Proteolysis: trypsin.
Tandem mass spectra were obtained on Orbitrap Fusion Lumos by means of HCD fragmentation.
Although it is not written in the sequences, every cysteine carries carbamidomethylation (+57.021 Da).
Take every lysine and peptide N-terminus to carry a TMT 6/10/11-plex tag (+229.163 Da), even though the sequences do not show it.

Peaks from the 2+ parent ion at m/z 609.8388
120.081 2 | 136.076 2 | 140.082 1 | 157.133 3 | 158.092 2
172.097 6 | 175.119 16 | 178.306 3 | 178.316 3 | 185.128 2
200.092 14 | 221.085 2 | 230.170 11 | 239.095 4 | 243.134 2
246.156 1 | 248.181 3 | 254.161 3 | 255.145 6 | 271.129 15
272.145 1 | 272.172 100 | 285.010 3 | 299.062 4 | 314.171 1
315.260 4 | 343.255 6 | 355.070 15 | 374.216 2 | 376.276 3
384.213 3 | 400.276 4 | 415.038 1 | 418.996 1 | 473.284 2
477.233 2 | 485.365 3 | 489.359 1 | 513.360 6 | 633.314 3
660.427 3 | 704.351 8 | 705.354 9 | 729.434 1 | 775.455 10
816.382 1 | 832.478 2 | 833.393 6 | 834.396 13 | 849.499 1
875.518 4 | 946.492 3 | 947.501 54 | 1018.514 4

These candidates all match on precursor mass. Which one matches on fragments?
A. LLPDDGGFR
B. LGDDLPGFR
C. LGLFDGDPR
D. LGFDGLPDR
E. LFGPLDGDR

Selected: C, LGLFDGDPR. For the b and y ions, the match counts are 2 for A, 3 for B, 9 for C, 4 for D and 2 for E.

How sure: 0.99
Fragment assignments: 120.081 (imm(F)); 158.092 (y1-NH3+); 175.119 (y1+); 230.170 (intact tag); 254.161 (y2-H2O+); 255.145 (y2-NH3+); 272.172 (y2+); 315.260 (a1+); 343.255 (b1+); 400.276 (b2+); 485.365 (a3+); 513.360 (b3+); 660.427 (b4+); 775.455 (b5+); 832.478 (b6+); 947.501 (b7+)